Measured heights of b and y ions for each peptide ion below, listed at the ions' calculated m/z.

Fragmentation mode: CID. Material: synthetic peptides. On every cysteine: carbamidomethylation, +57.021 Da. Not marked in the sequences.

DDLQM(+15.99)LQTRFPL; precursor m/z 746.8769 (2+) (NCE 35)
Mz 229.155, intensity 24, label y2
Mz 231.061, intensity 1, label b2
Mz 344.145, intensity 1, label b3
Mz 376.223, intensity 16, label y3
Mz 381.219, intensity 1, label y6(2+)
Mz 472.204, intensity 2, label b4
Mz 511.279, intensity 1, label y8(2+)
Mz 532.324, intensity 16, label y4
Mz 559.269, intensity 15, label b9(2+)
Mz 575.308, intensity 5, label y9(2+)
Mz 619.239, intensity 21, label b5
Mz 631.850, intensity 4, label y10(2+)
Mz 632.803, intensity 13, label b10(2+)
Mz 633.372, intensity 31, label y5
Mz 681.330, intensity 28, label b11(2+)
Mz 689.363, intensity 24, label y11(2+)
Mz 732.323, intensity 9, label b6
Mz 761.430, intensity 10, label y6
Mz 860.382, intensity 11, label b7
Mz 874.515, intensity 6, label y7
Mz 961.430, intensity 9, label b8
Mz 1021.550, intensity 7, label y8
Mz 1117.531, intensity 33, label b9
Mz 1149.609, intensity 1, label y9
Mz 1264.599, intensity 100, label b10
Mz 1361.652, intensity 1, label b11

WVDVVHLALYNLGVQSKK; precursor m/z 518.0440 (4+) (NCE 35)
Mz 147.113, intensity 1, label y1
Mz 164.104, intensity 1, label y4(3+)
Mz 197.127, intensity 1, label y5(3+)
Mz 216.134, intensity 3, label y6(3+)
Mz 245.653, intensity 2, label y4(2+)
Mz 275.208, intensity 1, label y2
Mz 286.155, intensity 35, label b2
Mz 291.843, intensity 1, label y8(3+)
Mz 295.187, intensity 5, label y5(2+)
Mz 323.698, intensity 18, label y6(2+)
Mz 346.198, intensity 6, label y9(3+)
Mz 362.240, intensity 8, label y3
Mz 368.692, intensity 10, label b6(2+)
Mz 380.240, intensity 9, label y7(2+)
Mz 383.892, intensity 13, label y10(3+)
Mz 401.182, intensity 3, label b3
Mz 407.571, intensity 1, label y11(3+)
Mz 425.235, intensity 6, label b7(2+)
Mz 437.261, intensity 6, label y8(2+)
Mz 445.266, intensity 5, label y12(3+)
Mz 460.753, intensity 2, label b8(2+)
Mz 490.298, intensity 31, label y4
Mz 500.250, intensity 12, label b4
Mz 517.295, intensity 1, label b9(2+)
Mz 518.793, intensity 1, label y9(2+)
Mz 523.975, intensity 27, label y14(3+)
Mz 556.998, intensity 100, label y15(3+)
Mz 575.335, intensity 28, label y10(2+)
Mz 589.367, intensity 30, label y5
Mz 598.827, intensity 8, label b10(2+)
Mz 599.319, intensity 5, label b5
Mz 610.854, intensity 37, label y11(2+)
Mz 641.688, intensity 18, label b17(3+)
Mz 646.388, intensity 89, label y6
Mz 655.848, intensity 6, label b11(2+)
Mz 667.396, intensity 83, label y12(2+)
Mz 712.390, intensity 3, label b12(2+)
Mz 735.925, intensity 36, label y13(2+)
Mz 736.378, intensity 36, label b6
Mz 740.901, intensity 7, label b13(2+)
Mz 759.472, intensity 8, label y7
Mz 785.459, intensity 21, label y14(2+)
Mz 790.435, intensity 2, label b14(2+)
Mz 834.993, intensity 4, label y15(2+)
Mz 849.462, intensity 1, label b7
Mz 854.464, intensity 1, label b15(2+)
Mz 873.515, intensity 2, label y8
Mz 892.507, intensity 6, label y16(2+)
Mz 897.981, intensity 4, label b16(2+)
Mz 920.499, intensity 1, label b8
Mz 962.028, intensity 1, label b17(2+)
Mz 1033.583, intensity 1, label b9
Mz 1036.579, intensity 1, label y9
Mz 1149.663, intensity 1, label y10
Mz 1196.646, intensity 1, label b10
Mz 1220.700, intensity 1, label y11
Mz 1310.689, intensity 1, label b11
Mz 1579.863, intensity 1, label b14

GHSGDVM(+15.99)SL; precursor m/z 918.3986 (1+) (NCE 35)
Mz 282.120, intensity 2, label b3
Mz 339.141, intensity 3, label b4
Mz 366.169, intensity 16, label y3
Mz 454.168, intensity 29, label b5
Mz 465.238, intensity 5, label y4
Mz 553.237, intensity 100, label b6
Mz 580.265, intensity 1, label y5
Mz 637.286, intensity 10, label y6
Mz 700.272, intensity 77, label b7
Mz 724.318, intensity 79, label y7
Mz 787.304, intensity 55, label b8
Mz 861.377, intensity 4, label y8

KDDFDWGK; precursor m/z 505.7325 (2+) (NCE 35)
Mz 147.113, intensity 1, label y1
Mz 204.134, intensity 3, label y2
Mz 244.129, intensity 4, label b2
Mz 253.124, intensity 1, label y4(2+)
Mz 253.616, intensity 1, label b4(2+)
Mz 311.129, intensity 1, label b5(2+)
Mz 359.156, intensity 8, label b3
Mz 384.172, intensity 1, label y6(2+)
Mz 390.214, intensity 100, label y3
Mz 404.169, intensity 1, label b6(2+)
Mz 432.680, intensity 1, label b7(2+)
Mz 441.685, intensity 1, label y7(2+)
Mz 505.241, intensity 1, label y4
Mz 621.251, intensity 77, label b5
Mz 652.309, intensity 11, label y5
Mz 767.336, intensity 15, label y6
Mz 807.331, intensity 3, label b6
Mz 864.352, intensity 6, label b7
Mz 882.363, intensity 52, label y7

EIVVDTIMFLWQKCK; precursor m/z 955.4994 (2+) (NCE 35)
Mz 307.143, intensity 20, label y2
Mz 342.202, intensity 14, label b3
Mz 435.238, intensity 19, label y3
Mz 441.271, intensity 7, label b4
Mz 505.268, intensity 3, label y7(2+)
Mz 556.298, intensity 9, label b5
Mz 563.297, intensity 27, label y4
Mz 570.788, intensity 2, label y8(2+)
Mz 627.330, intensity 5, label y9(2+)
Mz 657.345, intensity 15, label b6
Mz 677.854, intensity 22, label y10(2+)
Mz 735.368, intensity 27, label y11(2+)
Mz 749.376, intensity 90, label y5
Mz 770.429, intensity 15, label b7
Mz 802.431, intensity 9, label b13(2+)
Mz 834.436, intensity 60, label y13(2+)
Mz 862.460, intensity 45, label y6
Mz 882.447, intensity 10, label b14(2+)
Mz 890.978, intensity 13, label y14(2+)
Mz 901.470, intensity 16, label b8
Mz 1009.529, intensity 76, label y7
Mz 1048.538, intensity 16, label b9
Mz 1140.569, intensity 100, label y8
Mz 1161.622, intensity 20, label b10
Mz 1253.653, intensity 32, label y9
Mz 1347.702, intensity 9, label b11
Mz 1354.701, intensity 39, label y10
Mz 1469.728, intensity 38, label y11
Mz 1475.760, intensity 4, label b12
Mz 1568.796, intensity 21, label y12
Mz 1603.855, intensity 2, label b13
Mz 1667.865, intensity 7, label y13
Mz 1763.886, intensity 7, label b14